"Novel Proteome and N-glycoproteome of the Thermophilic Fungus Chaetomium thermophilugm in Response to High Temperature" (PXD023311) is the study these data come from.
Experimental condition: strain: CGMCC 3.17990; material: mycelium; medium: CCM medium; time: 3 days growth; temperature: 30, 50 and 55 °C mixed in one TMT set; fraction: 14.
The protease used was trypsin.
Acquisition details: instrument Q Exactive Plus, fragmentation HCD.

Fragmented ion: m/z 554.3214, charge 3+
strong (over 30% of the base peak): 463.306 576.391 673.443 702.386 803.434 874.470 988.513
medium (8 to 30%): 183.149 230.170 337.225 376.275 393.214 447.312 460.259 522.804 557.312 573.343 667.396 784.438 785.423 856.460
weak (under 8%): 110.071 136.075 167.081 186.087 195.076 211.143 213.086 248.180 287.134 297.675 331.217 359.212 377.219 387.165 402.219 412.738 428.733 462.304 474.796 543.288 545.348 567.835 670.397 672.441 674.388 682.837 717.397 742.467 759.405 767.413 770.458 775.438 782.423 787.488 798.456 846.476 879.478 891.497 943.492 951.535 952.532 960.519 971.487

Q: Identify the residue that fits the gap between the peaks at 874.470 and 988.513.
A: With a residue mass of 114.043, asparagine (N) matches the gap of 114.043.

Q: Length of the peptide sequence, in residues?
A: It contains 11 residues.

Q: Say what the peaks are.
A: 183.149: int. PI-28; 186.087: int. AN; 211.143: int. PI; 230.170: cleaved tag; 287.134: int. TAN; 331.217: a1; 337.225: y4^2+; 359.212: b1; 376.275: y1; 460.259: b2; 463.306: y2; 545.348: a3; 573.343: b3; 576.391: y3; 673.443: y4; 674.388: a4; 702.386: b4; 770.458: y5-17; 775.438: a5; 785.423: b5-18; 787.488: y5; 803.434: b5; 846.476: a6; 856.460: b6-18; 874.470: b6; 960.519: a7; 971.487: b7-17; 988.513: b7

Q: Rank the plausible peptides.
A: [+229.1629]-ETLETANPISK[+229.1629] [99%]

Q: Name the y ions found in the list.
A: y1, y2, y3, y4 and y5.

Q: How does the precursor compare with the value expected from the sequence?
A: The calculated m/z equals 554.3222; accordingly, the error equals -1.5 ppm.